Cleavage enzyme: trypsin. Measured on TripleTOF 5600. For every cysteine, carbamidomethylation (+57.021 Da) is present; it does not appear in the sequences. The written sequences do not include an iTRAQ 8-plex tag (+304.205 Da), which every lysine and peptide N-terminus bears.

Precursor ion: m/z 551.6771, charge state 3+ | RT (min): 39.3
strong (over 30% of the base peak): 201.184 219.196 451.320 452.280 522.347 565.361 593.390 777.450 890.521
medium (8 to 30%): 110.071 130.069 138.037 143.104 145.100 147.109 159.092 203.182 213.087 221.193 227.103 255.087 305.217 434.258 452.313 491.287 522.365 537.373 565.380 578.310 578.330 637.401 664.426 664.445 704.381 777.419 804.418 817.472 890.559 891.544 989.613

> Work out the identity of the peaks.
451.32: y1, 522.35: y2, 593.39: y3, 664.43: y4, 452.28: b1, 565.36: b2, 777.45: b4, 890.52: b5, 989.61: b6, 537.37: a2, 213.09: int(PD)

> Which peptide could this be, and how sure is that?
- FIPDLVAAAK [99%]